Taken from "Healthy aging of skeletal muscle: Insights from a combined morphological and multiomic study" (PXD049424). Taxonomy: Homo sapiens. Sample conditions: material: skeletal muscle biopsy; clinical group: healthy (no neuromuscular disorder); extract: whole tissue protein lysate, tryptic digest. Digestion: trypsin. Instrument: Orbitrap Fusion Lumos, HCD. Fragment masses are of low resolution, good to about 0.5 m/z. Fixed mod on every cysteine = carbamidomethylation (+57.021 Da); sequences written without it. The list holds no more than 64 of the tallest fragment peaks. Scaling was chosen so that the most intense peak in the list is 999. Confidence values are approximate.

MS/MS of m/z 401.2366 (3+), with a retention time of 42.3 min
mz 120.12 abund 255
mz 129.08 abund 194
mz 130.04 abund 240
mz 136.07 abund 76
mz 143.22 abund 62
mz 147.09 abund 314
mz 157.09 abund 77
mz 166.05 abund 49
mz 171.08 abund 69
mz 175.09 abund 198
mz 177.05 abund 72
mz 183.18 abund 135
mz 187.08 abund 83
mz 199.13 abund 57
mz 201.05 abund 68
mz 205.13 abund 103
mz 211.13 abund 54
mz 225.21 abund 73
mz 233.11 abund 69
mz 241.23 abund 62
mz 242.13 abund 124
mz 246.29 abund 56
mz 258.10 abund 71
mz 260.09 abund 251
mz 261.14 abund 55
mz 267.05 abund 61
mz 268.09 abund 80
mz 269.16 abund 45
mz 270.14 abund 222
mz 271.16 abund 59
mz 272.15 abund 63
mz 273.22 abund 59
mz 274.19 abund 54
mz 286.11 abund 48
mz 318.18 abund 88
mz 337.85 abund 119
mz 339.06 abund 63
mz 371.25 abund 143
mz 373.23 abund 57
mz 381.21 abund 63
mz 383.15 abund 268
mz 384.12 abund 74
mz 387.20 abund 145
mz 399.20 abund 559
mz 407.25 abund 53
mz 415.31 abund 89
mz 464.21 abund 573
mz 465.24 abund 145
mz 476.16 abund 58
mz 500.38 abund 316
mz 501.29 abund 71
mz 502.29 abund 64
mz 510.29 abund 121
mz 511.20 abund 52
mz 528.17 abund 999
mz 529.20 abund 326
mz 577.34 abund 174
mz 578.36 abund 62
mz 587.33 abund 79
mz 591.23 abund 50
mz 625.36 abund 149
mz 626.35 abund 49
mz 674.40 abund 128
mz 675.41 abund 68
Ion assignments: y1 +K = 147.09, y2 +I = 260.09, y3 +F = 407.25, y4 +G = 464.21, y5 +L = 577.34, y6 +P = 674.40, y6++ = 337.85, b2 +RL = 270.14, b3 +E = 399.20, b5 +EP = 625.36, y1-NH3 = 130.04, b3-H2O = 381.21, b4-H2O = 510.29, a3 = 371.25, a1 or y1-H2O = 129.08, a2 or y2-H2O = 242.13, b4 or b9++ = 528.17, imm F = 120.12, y4 13C = 465.24, y5 13C = 578.36, b5 13C = 626.35, y6 13C = 675.41
Leading candidate: RLEEPLGFIK (confidence 99%)
Modified residues: none | Formula: C56H92N14O15 | Explained intensity: 57% | Cleavages seen: 8 of 9 | Protein match: Synaptophysin-like protein 2 (SYPL2, Q5VXT5) | Residues: 30-39 | Neutral mass: 1200.688 Da | Residues whose order the peaks leave open: R1-L2